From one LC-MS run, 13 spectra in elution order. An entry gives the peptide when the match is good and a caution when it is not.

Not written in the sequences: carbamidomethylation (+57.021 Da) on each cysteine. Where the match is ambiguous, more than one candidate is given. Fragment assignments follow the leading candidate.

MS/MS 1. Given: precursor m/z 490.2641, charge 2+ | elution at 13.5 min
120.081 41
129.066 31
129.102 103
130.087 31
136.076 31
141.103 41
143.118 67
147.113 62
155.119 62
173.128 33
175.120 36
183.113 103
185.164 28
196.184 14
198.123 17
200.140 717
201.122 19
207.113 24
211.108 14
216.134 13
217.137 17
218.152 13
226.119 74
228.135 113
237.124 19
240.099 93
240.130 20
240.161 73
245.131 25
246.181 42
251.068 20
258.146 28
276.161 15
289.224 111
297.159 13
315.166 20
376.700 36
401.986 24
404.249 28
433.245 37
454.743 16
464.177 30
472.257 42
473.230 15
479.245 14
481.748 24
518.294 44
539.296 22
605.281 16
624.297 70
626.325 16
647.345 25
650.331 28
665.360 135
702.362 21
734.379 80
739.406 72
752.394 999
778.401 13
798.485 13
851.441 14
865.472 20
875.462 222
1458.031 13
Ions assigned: [(147.113, "y1 +K"), (289.224, "y2 +K(me)"), (404.249, "y3 +D"), (518.294, "y4 +N"), (665.360, "y5 +F"), (752.394, "y6 +S"), (376.700, "y6²⁺"), (865.472, "y7 +I"), (433.245, "y7²⁺"), (228.135, "b2 +NI"), (315.166, "b3 +S"), (129.102, "y1-H2O"), (130.087, "y1-NH3"), (647.345, "y5-H2O"), (734.379, "y6-H2O"), (211.108, "b2-NH3"), (297.159, "b3-H2O"), (200.140, "a2"), (481.748, "precursor-NH3²⁺"), (173.128, "int(IS-CO)"), (183.113, "int(IS-H2O)"), (201.122, "int(IS)"), (258.146, "int(DK(me))"), (464.177, "int(SFND)"), (120.081, "imm(F)")]
Possible peptides:
1. NISFNDK(me)K - fairly high, 90%
Explained intensity: 67%
Measured neutral mass: 978.514 Da

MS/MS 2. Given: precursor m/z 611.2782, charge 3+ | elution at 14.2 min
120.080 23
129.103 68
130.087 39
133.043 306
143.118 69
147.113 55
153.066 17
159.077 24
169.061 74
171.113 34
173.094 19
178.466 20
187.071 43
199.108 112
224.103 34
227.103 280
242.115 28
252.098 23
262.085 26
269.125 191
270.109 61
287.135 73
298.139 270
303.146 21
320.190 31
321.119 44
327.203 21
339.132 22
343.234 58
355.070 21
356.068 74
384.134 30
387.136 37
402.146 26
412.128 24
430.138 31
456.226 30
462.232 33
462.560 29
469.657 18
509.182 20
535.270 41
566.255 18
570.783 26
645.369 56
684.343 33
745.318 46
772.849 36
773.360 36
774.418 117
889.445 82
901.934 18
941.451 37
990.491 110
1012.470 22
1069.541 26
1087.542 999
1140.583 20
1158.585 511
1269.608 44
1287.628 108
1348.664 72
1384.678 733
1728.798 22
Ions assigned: [(147.113, "y1 +K"), (343.234, "y3 +PV"), (645.369, "y5 +CK(me)"), (774.418, "y6 +E"), (889.445, "y7 +D"), (990.491, "y8 +T"), (1087.542, "y9 +P"), (1158.585, "y10 +A"), (1287.628, "y11 +E"), (1384.678, "y12 +P"), (772.849, "y13²⁺ +C"), (187.071, "b2 +EG"), (129.103, "y1-H2O"), (130.087, "y1-NH3"), (1069.541, "y9-H2O"), (535.270, "y9-H2O²⁺"), (1140.583, "y10-H2O"), (570.783, "y10-H2O²⁺"), (1269.608, "y11-H2O"), (169.061, "b2-H2O"), (270.109, "b3-H2O"), (430.138, "b4-H2O"), (159.077, "a2"), (171.113, "int(PT-CO)"), (199.108, "int(PT)"), (227.103, "int(PE)"), (262.085, "int(TC)"), (298.139, "int(PEA)"), (303.146, "int(CK(me))"), (387.136, "int(CPE)"), (745.318, "int(PTDECK(me))"), (133.043, "imm(C(cam))")]
Possible peptides:
1. EGTCPEAPTDECK(me)PVK - fairly high, 90%
Explained intensity: 79%
Measured neutral mass: 1830.813 Da

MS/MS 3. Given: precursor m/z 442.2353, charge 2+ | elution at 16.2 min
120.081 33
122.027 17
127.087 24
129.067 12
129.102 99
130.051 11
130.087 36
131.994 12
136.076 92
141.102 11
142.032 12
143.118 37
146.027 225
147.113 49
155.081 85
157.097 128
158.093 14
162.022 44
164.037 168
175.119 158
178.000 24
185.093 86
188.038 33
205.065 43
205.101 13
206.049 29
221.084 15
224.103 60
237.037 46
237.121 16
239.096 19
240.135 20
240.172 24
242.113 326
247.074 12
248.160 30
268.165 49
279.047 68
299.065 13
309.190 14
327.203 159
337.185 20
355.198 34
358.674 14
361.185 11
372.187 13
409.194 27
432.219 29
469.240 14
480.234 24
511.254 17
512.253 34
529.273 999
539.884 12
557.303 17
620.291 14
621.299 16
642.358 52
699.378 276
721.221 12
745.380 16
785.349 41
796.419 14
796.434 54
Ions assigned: [(175.119, "y1 +R"), (361.185, "y3 +AD"), (432.219, "y4 +A"), (529.273, "y5 +P"), (642.358, "y6 +L"), (699.378, "y7 +G"), (796.434, "y8 +P"), (185.093, "b2 +SP"), (242.113, "b3 +G"), (355.198, "b4 +L"), (158.093, "y1-NH3"), (512.253, "y5-NH3"), (224.103, "b3-H2O"), (337.185, "b4-H2O"), (157.097, "a2"), (327.203, "a4"), (127.087, "int(PG-CO)"), (155.081, "int(PG)"), (240.135, "int(PAA)"), (268.165, "int(PGL)")]
Possible peptides:
1. SPGLPAADR - high, 99%
Explained intensity: 63%
Measured neutral mass: 882.456 Da

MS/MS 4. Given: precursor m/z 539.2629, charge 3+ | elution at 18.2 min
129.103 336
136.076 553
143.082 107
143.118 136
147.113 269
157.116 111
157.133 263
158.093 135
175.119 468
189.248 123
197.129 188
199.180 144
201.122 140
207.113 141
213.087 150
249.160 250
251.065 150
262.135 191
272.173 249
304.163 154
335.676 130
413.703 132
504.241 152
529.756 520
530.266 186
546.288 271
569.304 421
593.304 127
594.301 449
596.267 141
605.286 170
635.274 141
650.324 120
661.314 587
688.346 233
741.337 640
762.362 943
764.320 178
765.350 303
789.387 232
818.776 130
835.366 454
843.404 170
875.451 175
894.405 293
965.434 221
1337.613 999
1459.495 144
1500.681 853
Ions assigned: [(175.119, "y1 +R"), (304.163, "y2 +E"), (546.288, "y4 +LE"), (661.314, "y5 +D"), (762.362, "y6 +T"), (875.451, "y7 +I"), (262.135, "b4²⁺"), (594.301, "b5 +A"), (741.337, "b6 +M(ox)"), (158.093, "y1-NH3")]
Possible peptides:
1. NK(me)HEAM(ox)ITDLEER - medium, 65%
2. NKHE(me)AM(ox)ITDLEER - very low, 20%
3. none of these - very low, 15%
The peaks do not settle the modification site.
Measured neutral mass: 1614.767 Da

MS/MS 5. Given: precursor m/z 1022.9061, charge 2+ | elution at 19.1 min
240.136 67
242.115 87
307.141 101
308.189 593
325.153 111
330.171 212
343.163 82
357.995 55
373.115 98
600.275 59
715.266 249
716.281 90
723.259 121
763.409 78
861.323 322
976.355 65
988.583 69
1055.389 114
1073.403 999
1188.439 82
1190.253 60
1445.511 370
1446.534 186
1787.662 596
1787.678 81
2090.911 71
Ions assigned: [(307.141, "y2 +CK"), (861.323, "y7"), (976.355, "y8 +N(deam)"), (1073.403, "y9 +P"), (1188.439, "y10 +D"), (1445.511, "y12 +PC"), (723.259, "y12²⁺"), (1787.662, "y16"), (1055.389, "y9-H2O"), (240.136, "b3-H2O"), (242.115, "int(PGS)"), (343.163, "int(PGST)"), (373.115, "int(PCD)")]
Possible peptides:
1. GTVPGSTPCDPN(deam)SGSCYCK - fairly high, 90%
Explained intensity: 62%
Measured neutral mass: 2043.798 Da

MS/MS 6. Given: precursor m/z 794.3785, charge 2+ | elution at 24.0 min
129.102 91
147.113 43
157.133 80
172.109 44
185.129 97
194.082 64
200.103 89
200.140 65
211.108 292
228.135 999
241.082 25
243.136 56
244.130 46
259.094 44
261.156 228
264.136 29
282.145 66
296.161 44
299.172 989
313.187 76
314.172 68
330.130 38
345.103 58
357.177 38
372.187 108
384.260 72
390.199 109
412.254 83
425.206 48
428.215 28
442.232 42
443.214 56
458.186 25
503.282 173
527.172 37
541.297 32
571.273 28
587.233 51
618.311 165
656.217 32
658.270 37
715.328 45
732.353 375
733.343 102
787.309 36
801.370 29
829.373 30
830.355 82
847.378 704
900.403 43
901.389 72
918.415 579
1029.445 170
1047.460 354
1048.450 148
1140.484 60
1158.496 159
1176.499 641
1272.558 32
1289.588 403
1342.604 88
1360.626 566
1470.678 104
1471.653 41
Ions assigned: [(147.113, "y1 +K"), (261.156, "y2 +N"), (390.199, "y3 +E"), (503.282, "y4 +L"), (618.311, "y5 +D"), (732.353, "y6 +N"), (847.378, "y7 +N(deam)"), (918.415, "y8 +A"), (1047.460, "y9 +E"), (1176.499, "y10 +E"), (1289.588, "y11 +L"), (1360.626, "y12 +A"), (228.135, "b2 +VQ"), (299.172, "b3 +A"), (412.254, "b4 +L"), (541.297, "b5 +E"), (129.102, "y1-H2O"), (244.130, "y2-NH3"), (372.187, "y3-H2O"), (715.328, "y6-NH3"), (829.373, "y7-H2O"), (830.355, "y7-NH3"), (900.403, "y8-H2O"), (901.389, "y8-NH3"), (1029.445, "y9-H2O"), (1158.496, "y10-H2O"), (1272.558, "y11-NH3"), (1342.604, "y12-H2O"), (1470.678, "y13-H2O"), (1471.653, "y13-NH3"), (211.108, "b2-NH3"), (282.145, "b3-NH3"), (200.140, "a2"), (384.260, "a4"), (157.133, "int(AL-CO)"), (172.109, "int(QA-CO)"), (185.129, "int(AL)"), (200.103, "int(QA)"), (241.082, "int(EE-H2O)"), (243.136, "int(LE)"), (259.094, "int(EE)"), (296.161, "int(ALE-H2O)"), (313.187, "int(QAL)"), (314.172, "int(ALE)"), (330.130, "int(EEA)"), (345.103, "int(N(deam)ND)"), (357.177, "int(LEN)"), (442.232, "int(QALE)"), (443.214, "int(ALEE)"), (458.186, "int(N(deam)NDL)")]
Possible peptides:
1. VQALEEAN(deam)NDLENK - low, 55%
2. VQALEEANN(deam)DLENK - low, 45%
The peaks do not settle the modification site.
Measured neutral mass: 1586.742 Da

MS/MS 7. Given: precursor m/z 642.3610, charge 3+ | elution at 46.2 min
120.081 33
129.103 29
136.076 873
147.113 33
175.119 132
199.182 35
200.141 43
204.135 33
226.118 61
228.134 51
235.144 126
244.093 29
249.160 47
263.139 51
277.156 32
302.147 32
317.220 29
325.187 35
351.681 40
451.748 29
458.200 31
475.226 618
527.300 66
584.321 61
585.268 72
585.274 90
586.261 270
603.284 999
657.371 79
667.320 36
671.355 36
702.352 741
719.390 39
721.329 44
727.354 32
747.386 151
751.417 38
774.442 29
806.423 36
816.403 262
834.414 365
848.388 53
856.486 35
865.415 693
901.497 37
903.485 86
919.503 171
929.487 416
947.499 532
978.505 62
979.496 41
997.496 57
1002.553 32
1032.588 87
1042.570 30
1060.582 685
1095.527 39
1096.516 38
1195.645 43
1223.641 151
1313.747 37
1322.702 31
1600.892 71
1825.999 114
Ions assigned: [(147.113, "y1 +K"), (204.135, "y2 +G"), (317.220, "y3 +L"), (774.442, "y7"), (903.485, "y8 +E"), (1002.553, "y9 +V"), (1313.747, "y12 +PTL"), (657.371, "y12²⁺"), (751.417, "y14²⁺ +ST"), (1600.892, "y15 +V"), (1825.999, "y17 +PQ"), (325.187, "b3 +VPQ"), (129.103, "y1-H2O")]
Possible peptides:
1. VPQVSTPTLVEVS(fo)RSLGK - very low, 20%
2. VPQVSTPTLVEVSRS(fo)LGK - very low, 20%
3. none of these - low, 60%
The peaks do not settle the modification site.
Measured neutral mass: 1924.061 Da

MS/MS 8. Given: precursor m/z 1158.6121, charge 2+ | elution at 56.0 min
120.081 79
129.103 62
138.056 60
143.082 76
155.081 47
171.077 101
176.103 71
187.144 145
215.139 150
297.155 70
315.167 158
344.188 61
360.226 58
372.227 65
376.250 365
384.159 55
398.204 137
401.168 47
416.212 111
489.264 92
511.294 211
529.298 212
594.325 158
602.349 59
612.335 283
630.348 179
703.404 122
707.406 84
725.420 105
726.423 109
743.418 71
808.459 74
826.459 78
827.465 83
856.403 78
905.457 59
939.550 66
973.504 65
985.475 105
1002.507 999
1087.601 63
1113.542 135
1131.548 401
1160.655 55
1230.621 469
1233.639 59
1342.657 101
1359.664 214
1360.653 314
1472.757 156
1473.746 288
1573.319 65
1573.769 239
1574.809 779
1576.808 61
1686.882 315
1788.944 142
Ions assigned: [(360.226, "y3 +NVK"), (489.264, "y4 +E"), (602.349, "y5 +I"), (703.404, "y6 +T"), (905.457, "y8 +SD"), (1002.507, "y9 +P"), (1131.548, "y10 +E"), (1230.621, "y11 +V"), (1359.664, "y12 +E"), (1472.757, "y13 +L"), (1573.769, "y14 +T"), (1686.882, "y15 +I"), (215.139, "b2 +TL"), (529.298, "b5 +TGK(fo)"), (630.348, "b6 +T"), (743.418, "b7 +I"), (129.103, "y1-H2O"), (985.475, "y9-NH3"), (1113.542, "y10-H2O"), (1342.657, "y12-NH3"), (511.294, "b5-H2O"), (612.335, "b6-H2O"), (725.420, "b7-H2O"), (826.459, "b8-H2O"), (827.465, "b8-NH3"), (939.550, "b9-H2O"), (187.144, "a2"), (297.155, "int(TGK(fo)-H2O)"), (315.167, "int(TGK(fo))"), (401.168, "int(PSDT)"), (416.212, "int(TGK(fo)T)")]
Possible peptides:
1. TLTGK(fo)TITLEVEPSDTIENVK - fairly high, 90%
Explained intensity: 61%
Measured neutral mass: 2315.210 Da

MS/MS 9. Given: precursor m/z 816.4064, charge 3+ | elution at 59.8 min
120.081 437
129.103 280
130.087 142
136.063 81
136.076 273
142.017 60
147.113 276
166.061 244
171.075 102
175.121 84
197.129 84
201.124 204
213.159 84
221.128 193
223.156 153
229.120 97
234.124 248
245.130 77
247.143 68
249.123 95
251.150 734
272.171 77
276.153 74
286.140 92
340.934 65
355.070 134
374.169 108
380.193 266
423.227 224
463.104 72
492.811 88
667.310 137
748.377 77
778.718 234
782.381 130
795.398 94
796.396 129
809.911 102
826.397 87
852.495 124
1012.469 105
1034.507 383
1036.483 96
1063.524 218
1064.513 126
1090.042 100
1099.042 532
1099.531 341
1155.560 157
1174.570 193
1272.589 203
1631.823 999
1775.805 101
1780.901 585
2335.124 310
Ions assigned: [(147.113, "y1 +K"), (276.153, "y2 +Q(deam)"), (423.227, "y3 +F"), (796.396, "y6 +PFE"), (1780.901, "y14"), (1034.507, "y17²⁺ +ATD"), (1099.042, "y18²⁺ +E"), (778.718, "y19³⁺ +H"), (251.150, "b2 +LH"), (380.193, "b3 +E"), (667.310, "b6 +ATD"), (129.103, "y1-H2O"), (130.087, "y1-NH3"), (1064.513, "y9-NH3"), (1090.042, "y18-H2O²⁺"), (223.156, "a2"), (245.130, "int(PF)"), (374.169, "int(PFE)"), (120.081, "imm(F)"), (136.076, "imm(Y)")]
Possible peptides:
1. LHEATDYPWRPALTPFEFQ(deam)K - fairly high, 90%
Explained intensity: 49%
Measured neutral mass: 2446.197 Da

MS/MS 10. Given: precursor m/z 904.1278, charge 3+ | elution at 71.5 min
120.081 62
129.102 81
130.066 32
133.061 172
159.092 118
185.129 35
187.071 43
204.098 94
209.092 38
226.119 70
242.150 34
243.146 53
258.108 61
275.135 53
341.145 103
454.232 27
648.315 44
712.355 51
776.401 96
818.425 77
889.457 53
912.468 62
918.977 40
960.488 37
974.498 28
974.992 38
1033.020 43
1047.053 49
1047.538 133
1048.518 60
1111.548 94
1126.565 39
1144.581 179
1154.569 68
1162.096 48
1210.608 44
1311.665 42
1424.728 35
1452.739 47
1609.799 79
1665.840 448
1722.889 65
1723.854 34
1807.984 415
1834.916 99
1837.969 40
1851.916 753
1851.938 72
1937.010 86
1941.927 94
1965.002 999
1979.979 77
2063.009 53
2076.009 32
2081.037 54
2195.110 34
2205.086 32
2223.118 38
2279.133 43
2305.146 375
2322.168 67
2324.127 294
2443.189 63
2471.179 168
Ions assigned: no ion series assigned
Possible peptides: no peptide assigned
Measured neutral mass: 2709.362 Da

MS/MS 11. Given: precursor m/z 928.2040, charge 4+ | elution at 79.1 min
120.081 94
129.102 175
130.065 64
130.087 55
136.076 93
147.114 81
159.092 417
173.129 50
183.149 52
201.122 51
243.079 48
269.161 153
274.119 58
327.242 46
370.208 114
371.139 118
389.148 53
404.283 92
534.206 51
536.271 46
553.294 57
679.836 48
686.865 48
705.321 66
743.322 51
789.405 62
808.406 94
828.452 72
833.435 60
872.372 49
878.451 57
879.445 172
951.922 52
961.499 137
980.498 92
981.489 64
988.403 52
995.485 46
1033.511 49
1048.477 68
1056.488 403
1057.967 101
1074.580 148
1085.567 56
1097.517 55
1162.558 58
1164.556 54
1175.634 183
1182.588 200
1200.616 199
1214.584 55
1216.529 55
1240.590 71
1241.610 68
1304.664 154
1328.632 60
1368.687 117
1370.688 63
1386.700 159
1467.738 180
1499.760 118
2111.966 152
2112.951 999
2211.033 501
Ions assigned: [(269.161, "y2 +HL"), (370.208, "y3 +T"), (743.322, "y6 +EED"), (872.372, "y7 +E"), (2111.966, "y18"), (1056.488, "y18²⁺"), (2211.033, "y19 +V"), (1162.558, "y20²⁺ +I"), (327.242, "b3 +KVV"), (828.452, "b8"), (1200.616, "b12"), (1386.700, "b13 +W"), (1499.760, "b14 +I"), (1097.517, "y19-NH3²⁺"), (1182.588, "b12-H2O"), (1368.687, "b13-H2O"), (389.148, "int(DSW)"), (159.092, "imm(W)")]
Possible peptides:
1. KVVSLN(deam)GELGDSWIVPLDNLTKDDLDEEEDTHL - fairly high, 85%
2. none of these - very low, 15%
Explained intensity: 39%
Measured neutral mass: 3708.787 Da

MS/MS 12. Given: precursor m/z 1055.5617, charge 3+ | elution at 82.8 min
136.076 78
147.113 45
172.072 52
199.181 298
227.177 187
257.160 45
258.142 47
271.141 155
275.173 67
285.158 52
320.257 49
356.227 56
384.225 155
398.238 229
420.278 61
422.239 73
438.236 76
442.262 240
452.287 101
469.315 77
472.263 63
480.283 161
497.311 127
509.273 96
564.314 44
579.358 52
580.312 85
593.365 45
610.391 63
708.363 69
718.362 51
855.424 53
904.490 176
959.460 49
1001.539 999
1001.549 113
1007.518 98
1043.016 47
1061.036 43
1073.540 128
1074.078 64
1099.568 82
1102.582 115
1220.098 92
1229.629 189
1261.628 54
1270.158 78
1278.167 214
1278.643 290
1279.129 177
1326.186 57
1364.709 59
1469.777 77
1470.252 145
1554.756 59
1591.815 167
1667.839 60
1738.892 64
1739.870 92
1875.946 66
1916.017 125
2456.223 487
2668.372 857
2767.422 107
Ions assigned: [(147.113, "y1 +K"), (275.173, "y2 +Q"), (438.236, "y3 +Y"), (509.273, "y4 +A"), (580.312, "y5 +A"), (708.363, "y6 +Q"), (904.490, "y8 +PV"), (1001.539, "y9 +P"), (1102.582, "y10 +T"), (1591.815, "y14"), (1738.892, "y15 +F"), (1875.946, "y16 +H"), (2456.223, "y21"), (1278.167, "y22²⁺ +V"), (2668.372, "y23 +L"), (2767.422, "y24 +V"), (1469.777, "y26²⁺ +GN"), (227.177, "b2 +LL"), (398.238, "b4 +GN"), (497.311, "b5 +V"), (610.391, "b6 +L"), (1916.017, "b17"), (257.160, "y2-H2O"), (258.142, "y2-NH3"), (1220.098, "y21-NH3²⁺"), (1326.186, "y23-NH3²⁺"), (480.283, "b5-NH3"), (593.365, "b6-NH3"), (1074.078, "b19-NH3²⁺"), (199.181, "a2"), (469.315, "a5"), (172.072, "int(GN)"), (271.141, "int(GNV)"), (285.158, "int(LGN)"), (384.225, "int(LGNV)"), (422.239, "int(PPVQ)"), (472.263, "int(VLVC)"), (564.314, "int(PPVQAA)"), (136.076, "imm(Y)")]
Possible peptides:
1. LLGNVLVCVLAHHFGK(fo)EFTPPVQAAYQK - fairly high, 85%
2. none of these - very low, 15%
Explained intensity: 71%
Measured neutral mass: 3163.663 Da

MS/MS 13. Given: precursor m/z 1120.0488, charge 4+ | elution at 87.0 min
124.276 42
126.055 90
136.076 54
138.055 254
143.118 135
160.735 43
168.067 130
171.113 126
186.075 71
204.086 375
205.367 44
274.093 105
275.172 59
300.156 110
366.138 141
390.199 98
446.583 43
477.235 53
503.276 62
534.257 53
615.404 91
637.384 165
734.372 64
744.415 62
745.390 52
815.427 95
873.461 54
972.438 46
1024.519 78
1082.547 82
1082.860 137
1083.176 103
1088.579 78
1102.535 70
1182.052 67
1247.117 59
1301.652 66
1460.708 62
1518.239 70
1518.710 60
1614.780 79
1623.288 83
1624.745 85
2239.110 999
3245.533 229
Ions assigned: [(275.172, "y2 +QK"), (390.199, "y3 +D"), (503.276, "y4 +I"), (744.415, "y6 +QL"), (873.461, "y7 +E"), (1301.652, "y11"), (1460.708, "y25²⁺"), (3245.533, "y28 +PLD"), (1623.288, "y28²⁺"), (171.113, "b2 +AV"), (300.156, "b3 +E"), (734.372, "b7"), (1614.780, "y28-NH3²⁺"), (815.427, "b8-H2O"), (143.118, "a2"), (2239.110, "precursor²⁺"), (477.235, "int(EIYA)"), (136.076, "imm(Y)")]
Possible peptides:
1. AVEIYASVAQLSPLDSETLENEANNIKM(ox)EAEN(deam)LEQLIDQK - low, 45%
2. AVEIYASVAQLSP(ox)LDSETLENEANNIKMEAEN(deam)LEQLIDQK - very low, 10%
3. AVEIYASVAQLSPLDSETLENEANN(deam)IKM(ox)EAENLEQLIDQK - very low, 10%
4. AVEIYASVAQLSPLDSETLEN(deam)EANNIKM(ox)EAENLEQLIDQK - very low, 10%
5. none of these - very low, 25%
The peaks do not settle the modification site.
Measured neutral mass: 4476.166 Da

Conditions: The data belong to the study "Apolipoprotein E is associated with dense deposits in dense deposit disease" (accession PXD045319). The sample was prepared from Homo sapiens. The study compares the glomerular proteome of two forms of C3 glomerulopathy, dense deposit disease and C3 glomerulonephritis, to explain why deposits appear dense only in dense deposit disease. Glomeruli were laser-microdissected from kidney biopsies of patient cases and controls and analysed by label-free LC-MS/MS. Experimental condition: material: laser-microdissected glomeruli (FFPE kidney biopsy). Digestion protease: trypsin.